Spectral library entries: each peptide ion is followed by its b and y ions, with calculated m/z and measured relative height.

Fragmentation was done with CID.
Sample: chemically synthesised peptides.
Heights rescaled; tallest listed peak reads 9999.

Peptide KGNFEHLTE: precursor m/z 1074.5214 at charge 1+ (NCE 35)
{499.251, 600} "y4"
{576.278, 1200} "b5"
{628.294, 300} "y5"
{713.337, 2700} "b6"
{775.362, 400} "y6"
{826.421, 9999} "b7"
{889.405, 500} "y7"
{927.468, 5297} "b8"
{946.427, 2300} "y8"

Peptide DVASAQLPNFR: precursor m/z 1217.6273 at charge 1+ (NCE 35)
{533.283, 700} "y4"
{646.367, 200} "y5"
{685.352, 300} "b7"
{774.426, 200} "y6"
{845.463, 400} "y7"
{932.495, 300} "y8"
{1003.532, 400} "y9"
{1102.600, 9999} "y10"

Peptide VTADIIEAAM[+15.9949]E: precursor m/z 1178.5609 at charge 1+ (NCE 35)
{366.133, 300} "y3"
{500.271, 700} "b5"
{566.213, 1999} "y5"
{613.356, 2099} "b6"
{679.297, 1700} "y6"
{742.398, 1899} "b7"
{792.381, 700} "y7"
{813.435, 4699} "b8"
{884.472, 9999} "b9"
{907.408, 400} "y8"
{978.445, 200} "y9"
{1031.508, 8598} "b10"
{1079.493, 300} "y10"

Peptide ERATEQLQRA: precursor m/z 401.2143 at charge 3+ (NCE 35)
{244.153, 1875} "y4^2+"
{246.156, 1875} "y2"
{294.143, 1250} "b5^2+"
{308.182, 3750} "y5^2+"
{358.172, 3125} "b6^2+"
{374.215, 9999} "y3"
{414.714, 4375} "b7^2+"
{478.743, 1250} "b8^2+"
{487.299, 6874} "y4"
{587.278, 1875} "b5"
{615.357, 1250} "y5"
{715.337, 1250} "b6"

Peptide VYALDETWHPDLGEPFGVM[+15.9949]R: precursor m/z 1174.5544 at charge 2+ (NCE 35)
{478.244, 200} "y4"
{562.287, 200} "b5"
{617.300, 1100} "y11^2+"
{625.313, 100} "y5"
{722.365, 1800} "y6"
{792.377, 300} "b7"
{829.393, 800} "y14^2+"
{851.408, 200} "y7"
{862.402, 200} "b15^2+"
{893.914, 1700} "y15^2+"
{908.429, 1000} "y8"
{951.428, 200} "y16^2+"
{978.457, 700} "b8"
{1007.970, 600} "y17^2+"
{1013.981, 100} "b18^2+"
{1021.514, 1999} "y9"
{1043.489, 600} "y18^2+"
{1087.499, 1600} "b19^2+"
{1115.516, 7402} "b9"
{1125.020, 400} "y19^2+"
{1136.541, 700} "y10"
{1233.593, 9999} "y11"
{1327.595, 1600} "b11"
{1370.652, 3501} "y12"
{1440.679, 1300} "b12"
{1497.701, 400} "b13"
{1556.731, 900} "y13"
{1626.743, 2900} "b14"
{1657.779, 600} "y14"
{1786.822, 200} "y15"
{1870.865, 300} "b16"
{1901.849, 300} "y16"

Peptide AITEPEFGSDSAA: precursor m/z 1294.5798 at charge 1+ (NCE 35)
{641.314, 300} "b6"
{654.273, 1100} "y7"
{783.316, 300} "y8"
{788.383, 1100} "b7"
{845.404, 900} "b8"
{880.368, 9999} "y9"
{932.436, 800} "b9"
{1009.411, 1100} "y10"
{1047.463, 1800} "b10"
{1110.459, 1899} "y11"
{1134.495, 1999} "b11"
{1205.532, 5297} "b12"
{1223.543, 200} "y12"

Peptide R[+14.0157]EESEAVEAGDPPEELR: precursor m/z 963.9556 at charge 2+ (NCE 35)
{288.203, 100} "y2"
{645.284, 100} "b5"
{740.394, 9999} "y6"
{944.432, 200} "b8"
{1187.517, 9799} "b11"

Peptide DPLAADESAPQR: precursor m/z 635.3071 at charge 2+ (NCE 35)
{213.087, 200} "b2"
{303.178, 100} "y2"
{326.171, 2400} "b3"
{397.208, 4499} "b4"
{400.230, 9999} "y3"
{401.688, 1500} "y7^2+"
{468.245, 3701} "b5"
{471.267, 4399} "y4"
{472.725, 800} "y9^2+"
{529.267, 1100} "y10^2+"
{558.299, 2800} "y5"
{577.794, 800} "y11^2+"
{583.272, 1400} "b6"
{687.342, 1800} "y6"
{712.315, 2400} "b7"
{799.347, 3601} "b8"
{802.369, 5200} "y7"
{870.384, 5800} "b9"
{873.406, 9101} "y8"
{944.443, 4499} "y9"
{967.437, 100} "b10"
{1057.527, 400} "y10"
{1095.495, 500} "b11"